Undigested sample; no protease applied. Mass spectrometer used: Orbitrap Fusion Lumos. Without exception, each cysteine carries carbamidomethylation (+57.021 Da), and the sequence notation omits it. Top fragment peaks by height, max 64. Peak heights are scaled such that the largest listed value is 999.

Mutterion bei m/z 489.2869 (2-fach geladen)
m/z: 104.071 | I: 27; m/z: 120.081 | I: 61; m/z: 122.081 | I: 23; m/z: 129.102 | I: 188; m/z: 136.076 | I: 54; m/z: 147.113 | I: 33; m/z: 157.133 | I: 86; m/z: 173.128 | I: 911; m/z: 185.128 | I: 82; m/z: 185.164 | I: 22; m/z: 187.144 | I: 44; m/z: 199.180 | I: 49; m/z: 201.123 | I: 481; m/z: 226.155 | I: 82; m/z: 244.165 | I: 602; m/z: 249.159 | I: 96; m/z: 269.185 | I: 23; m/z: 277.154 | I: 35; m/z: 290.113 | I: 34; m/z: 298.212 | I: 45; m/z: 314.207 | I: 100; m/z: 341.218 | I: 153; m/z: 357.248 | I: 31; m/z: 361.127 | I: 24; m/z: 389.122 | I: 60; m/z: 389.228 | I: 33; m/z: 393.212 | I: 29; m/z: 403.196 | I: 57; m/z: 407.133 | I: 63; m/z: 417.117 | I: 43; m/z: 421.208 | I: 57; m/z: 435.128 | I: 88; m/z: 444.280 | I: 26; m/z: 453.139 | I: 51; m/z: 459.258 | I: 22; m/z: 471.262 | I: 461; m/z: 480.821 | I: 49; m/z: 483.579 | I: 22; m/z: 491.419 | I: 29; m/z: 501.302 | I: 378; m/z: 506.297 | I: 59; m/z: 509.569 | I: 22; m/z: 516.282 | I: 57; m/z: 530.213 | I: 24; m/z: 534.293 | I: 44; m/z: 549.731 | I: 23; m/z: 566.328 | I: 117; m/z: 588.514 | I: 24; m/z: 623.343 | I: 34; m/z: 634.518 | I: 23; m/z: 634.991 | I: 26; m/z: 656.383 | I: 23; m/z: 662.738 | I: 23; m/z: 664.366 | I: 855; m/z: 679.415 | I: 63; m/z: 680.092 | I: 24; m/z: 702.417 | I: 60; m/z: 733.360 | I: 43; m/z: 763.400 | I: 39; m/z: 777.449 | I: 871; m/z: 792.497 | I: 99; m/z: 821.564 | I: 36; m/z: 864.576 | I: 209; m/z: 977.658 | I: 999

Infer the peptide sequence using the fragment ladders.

For the precursor at m/z 489.2869 in charge state 2+, the neutral mass is 976.559 Da.

y ions in order from the C-terminus, measured from water plus a proton (19.018):
y1 147.113: +128.095 = K
y2 244.165: +97.052 = P
y3 357.248: +113.083 = L/I
y4 444.280: +87.032 = S
y5 501.302: +57.022 = G
y6 664.366: +163.064 = Y
y7 777.449: +113.083 = L/I
Mass difference, last y ion to MH+: 200.12 = a gap that fits L/I + S, or T + V (order open)

b series read N-terminus first; origin at a proton (1.007):
b2 201.123: +200.116 = a gap that fits L/I + S, or T + V (order open)
b3 314.207: +113.084 = L/I
b5 534.293: +220.086 = a gap that fits G + Y (order open)

Partial sequence: <200.116>LYGSLPK. I and L are not distinguished.

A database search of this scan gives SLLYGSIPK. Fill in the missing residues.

SL accounts for the 200.116 gap (calc. 200.116).
Its calculated mass is 976.559 Da, and the precursor gives 976.559.

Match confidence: very high, 99%
Ions assigned:
- 129.102: y1-H2O+
- 136.076: Imm-Y
- 147.113: y1+
- 173.128: a2+
- 201.123: b2+
- 226.155: y2-H2O+
- 244.165: y2+
- 249.159: int. LY-CO
- 277.154: int. LY
- 314.207: b3+
- 357.248: y3+
- 389.228: y7++
- 421.208: int. LYGS
- 444.280: y4+
- 459.258: b4-H2O+
- 501.302: y5+
- 506.297: a5+
- 516.282: b5-H2O+
- 534.293: b5+
- 664.366: y6+
- 777.449: y7+